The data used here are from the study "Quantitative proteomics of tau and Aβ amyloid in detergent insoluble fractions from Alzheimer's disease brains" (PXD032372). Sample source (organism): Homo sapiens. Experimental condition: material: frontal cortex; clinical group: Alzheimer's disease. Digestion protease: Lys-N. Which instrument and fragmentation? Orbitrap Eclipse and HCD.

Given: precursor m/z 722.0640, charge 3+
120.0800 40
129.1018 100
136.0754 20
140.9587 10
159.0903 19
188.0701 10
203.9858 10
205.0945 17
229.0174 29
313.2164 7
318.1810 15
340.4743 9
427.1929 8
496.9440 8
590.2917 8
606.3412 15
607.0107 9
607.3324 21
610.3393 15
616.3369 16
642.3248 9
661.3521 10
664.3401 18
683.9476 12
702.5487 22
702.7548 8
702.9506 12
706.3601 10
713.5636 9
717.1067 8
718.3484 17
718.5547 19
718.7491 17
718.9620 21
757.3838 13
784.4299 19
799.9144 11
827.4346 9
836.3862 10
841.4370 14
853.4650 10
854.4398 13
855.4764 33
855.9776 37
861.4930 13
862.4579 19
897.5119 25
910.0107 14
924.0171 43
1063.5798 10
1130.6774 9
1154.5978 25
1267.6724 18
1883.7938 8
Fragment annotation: 205.0945 y1 +W, 318.1810 y2 +L, 841.4370 y6, 1154.5978 y9 +AEI, 1267.6724 y10 +I, 862.4579 y15^2, 784.4299 b8, 897.5119 b9 +I, 855.4764 b16^2, 924.0171 b17^2 +H, 853.4650 y15-18^2, 159.0903 imm W, 855.9776 b16^2+i
Candidates, best first:
* KALQGASQIIAEIRETHLW | 0.90
Mods: none; Elemental formula: C97H158N28O28; Precursor error: -4.6 ppm; Explained intensity: 31%; Bonds covered: 8 of 18; From protein: Dynamin-1-like protein (DNM1L, O00429); Location: 718-736; Residues the ladder does not order: K1-Q4, G5-Q8, A11-I13, R14-T16